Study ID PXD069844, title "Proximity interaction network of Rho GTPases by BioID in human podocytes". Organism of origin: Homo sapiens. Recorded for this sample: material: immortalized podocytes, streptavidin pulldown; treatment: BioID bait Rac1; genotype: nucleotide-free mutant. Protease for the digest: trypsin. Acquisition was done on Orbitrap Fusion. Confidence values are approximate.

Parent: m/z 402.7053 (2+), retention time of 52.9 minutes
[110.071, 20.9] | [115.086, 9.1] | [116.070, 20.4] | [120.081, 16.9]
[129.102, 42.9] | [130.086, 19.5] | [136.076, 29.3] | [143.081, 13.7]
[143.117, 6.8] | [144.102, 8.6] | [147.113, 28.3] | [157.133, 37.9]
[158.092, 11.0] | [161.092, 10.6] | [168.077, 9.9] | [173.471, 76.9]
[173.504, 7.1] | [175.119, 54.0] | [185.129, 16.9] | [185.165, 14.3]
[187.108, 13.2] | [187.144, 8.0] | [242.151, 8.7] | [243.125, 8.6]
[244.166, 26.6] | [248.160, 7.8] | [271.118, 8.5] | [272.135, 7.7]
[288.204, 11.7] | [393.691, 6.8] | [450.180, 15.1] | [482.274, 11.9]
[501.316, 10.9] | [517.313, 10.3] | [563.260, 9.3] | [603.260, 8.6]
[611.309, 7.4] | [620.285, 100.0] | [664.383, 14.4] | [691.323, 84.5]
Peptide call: IAGLC(cm)NR, very high, 99%
Modified residues: carboxymethylation on C5
Formula: C32H57N11O11S
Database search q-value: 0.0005
Residues the ladder does not order: C5-N6
Peak identities: 157.133 is a2; 158.092 is y1-NH3; 175.119 is y1; 185.129 is b2; 242.151 is b3; 272.135 is y2-NH3; 450.180 is y3; 563.260 is y4; 603.260 is y5-NH3; 620.285 is y5; 691.323 is y6